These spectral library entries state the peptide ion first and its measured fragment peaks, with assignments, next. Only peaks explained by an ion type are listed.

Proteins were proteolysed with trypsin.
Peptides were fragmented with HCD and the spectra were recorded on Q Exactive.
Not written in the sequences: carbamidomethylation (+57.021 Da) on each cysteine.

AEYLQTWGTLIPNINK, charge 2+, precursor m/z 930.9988
129.10 ... 122 "y1-H2O"
130.09 ... 47 "y1-NH3"
136.08 ... 481 "Y immonium"
147.11 ... 68 "y1"
159.09 ... 93 "W immonium"
173.09 ... 70 "a2"
183.15 ... 33 "int IP-CO"
184.11 ... 20 "int PN-CO"
187.14 ... 30 "int TL-CO"
197.13 ... 51 "int TL-H2O"
200.14 ... 43 "int NI-CO"
201.09 ... 270 "b2"
202.12 ... 14 "int QT-CO"
211.14 ... 29 "int IP"
212.10 ... 351 "int PN"
215.14 ... 44 "int TL"
228.13 ... 47 "int NI"
230.11 ... 19 "int QT"
242.15 ... 61 "int LQ"
243.15 ... 36 "y2-H2O"
244.13 ... 37 "y2-NH3"
249.16 ... 130 "int YL-CO"
254.15 ... 57 "int GTL-H2O"
261.16 ... 221 "y2"
272.16 ... 13 "int GTL"
277.15 ... 62 "int YL"
293.11 ... 33 "int EY"
325.19 ... 196 "int IPN"
327.15 ... 13 "int TWG-H2O"
336.16 ... 14 "a3"
343.20 ... 17 "int LQT"
345.16 ... 15 "int TWG"
346.14 ... 15 "b3-H2O"
364.15 ... 342 "b3"
374.24 ... 124 "y3"
405.21 ... 53 "int YLQ"
439.23 ... 115 "int PNIN"
449.24 ... 43 "a4"
471.26 ... 14 "y4-NH3"
477.23 ... 47 "b4"
488.28 ... 39 "y4"
568.31 ... 78 "y5-NH3"
585.34 ... 1000 "y5"
605.29 ... 30 "b5"
698.42 ... 100 "y6"
706.34 ... 15 "b6"
969.57 ... 122 "y9"
1032.48 ... 14 "b9-H2O"
1155.65 ... 38 "y10"
1256.70 ... 53 "y11"
1384.76 ... 16 "y12"
Estimated confidence: very strong

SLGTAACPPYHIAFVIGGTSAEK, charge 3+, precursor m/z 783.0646
171.11 ... 138 "int LG"
173.09 ... 36 "int TA"
173.13 ... 1000 "a2"
183.11 ... 24 "b2-H2O"
201.12 ... 310 "b2"
212.10 ... 139 "int GTA-H2O"
230.11 ... 41 "int GTA"
232.07 ... 47 "int AC"
240.13 ... 51 "b3-H2O"
254.15 ... 123 "int LGT-H2O"
258.14 ... 153 "b3"
272.16 ... 49 "int LGT"
276.15 ... 54 "y2"
301.15 ... 70 "int GTAA"
303.11 ... 31 "int AAC"
341.18 ... 53 "b4-H2O"
347.19 ... 51 "y3"
358.18 ... 51 "int PPY"
359.20 ... 32 "b4"
412.22 ... 57 "b5-H2O"
434.22 ... 71 "y4"
483.25 ... 42 "b6-H2O"
495.23 ... 71 "int PPYH"
535.27 ... 31 "y5"
592.29 ... 56 "y6"
608.32 ... 58 "int PPYHI"
649.31 ... 182 "y7"
679.36 ... 38 "int PPYHIA"
762.40 ... 120 "y8"
834.94 ... 22 "y16-H2O²⁺"
843.95 ... 459 "y16²⁺"
844.45 ... 561 "y9-NH3"
861.47 ... 59 "y9"
923.96 ... 49 "y17²⁺"
959.48 ... 40 "y18²⁺"
995.00 ... 46 "y19²⁺"
1008.54 ... 63 "y10"
1074.03 ... 44 "y21²⁺"
1079.57 ... 100 "y11"
1192.65 ... 48 "y12"
1329.73 ... 25 "y13"
1330.73 ... 29 "y13 isotope"
1589.83 ... 24 "y15"
1590.83 ... 33 "y15 isotope"
1686.88 ... 51 "y16"
Estimated confidence: very strong

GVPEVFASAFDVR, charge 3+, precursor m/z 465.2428
102.06 ... 36 "E immonium"
112.09 ... 12 "R-NH3 immonium"
120.08 ... 645 "F immonium"
129.10 ... 769 "a2"
131.08 ... 91 "int AS-CO"
157.10 ... 165 "b2"
158.09 ... 52 "y1-NH3"
159.08 ... 66 "int AS"
175.12 ... 238 "y1"
187.11 ... 32 "int DV-CO"
191.12 ... 64 "int FA-CO"
199.11 ... 207 "int PE-CO"
201.12 ... 57 "int EV-CO"
215.10 ... 10 "int DV"
219.11 ... 35 "int FA"
219.15 ... 12 "int VF-CO"
227.10 ... 545 "int PE"
229.12 ... 33 "int EV"
247.14 ... 12 "int VF"
257.16 ... 51 "y2-NH3"
268.64 ... 59 "y4²⁺"
274.19 ... 1000 "y2"
326.17 ... 291 "int VPE"
389.21 ... 250 "y3"
473.24 ... 64 "int PEVF"
519.26 ... 12 "y4-NH3"
536.28 ... 209 "y4"
544.28 ... 29 "int PEVFA"
607.32 ... 104 "y5"
694.35 ... 133 "y6"
765.39 ... 45 "y7"
912.46 ... 82 "y8"
1011.52 ... 48 "y9"
1122.56 ... 10 "y10-H2O"
1140.57 ... 13 "y10"
Estimated confidence: very strong

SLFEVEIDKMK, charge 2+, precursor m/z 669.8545
102.06 ... 93 "E immonium"
104.05 ... 69 "M immonium"
120.08 ... 1000 "F immonium"
129.10 ... 392 "y1-H2O"
130.09 ... 120 "y1-NH3"
147.11 ... 184 "y1"
173.13 ... 825 "a2"
183.11 ... 63 "b2-H2O"
201.12 ... 446 "b2"
211.11 ... 29 "int EV-H2O"
215.14 ... 51 "int EI-CO"
229.12 ... 99 "int EV"
233.16 ... 39 "int LF-CO"
243.13 ... 28 "int EI"
244.13 ... 79 "int DK"
249.12 ... 173 "int FE-CO"
261.16 ... 40 "int LF"
277.12 ... 266 "int FE"
278.15 ... 76 "y2"
340.15 ... 24 "int EVE-H2O"
348.19 ... 95 "b3"
357.21 ... 28 "int IDK"
358.16 ... 44 "int EVE"
376.19 ... 34 "int FEV"
406.25 ... 104 "y3"
431.74 ... 34 "y7²⁺"
477.23 ... 57 "b4"
487.26 ... 27 "y8-H2O²⁺"
505.23 ... 27 "int FEVE"
521.28 ... 71 "y4"
569.79 ... 80 "y9²⁺"
634.36 ... 70 "y5"
745.39 ... 28 "y6-H2O"
763.40 ... 112 "y6"
862.47 ... 165 "y7"
991.51 ... 79 "y8"
1138.58 ... 96 "y9"
Estimated confidence: very strong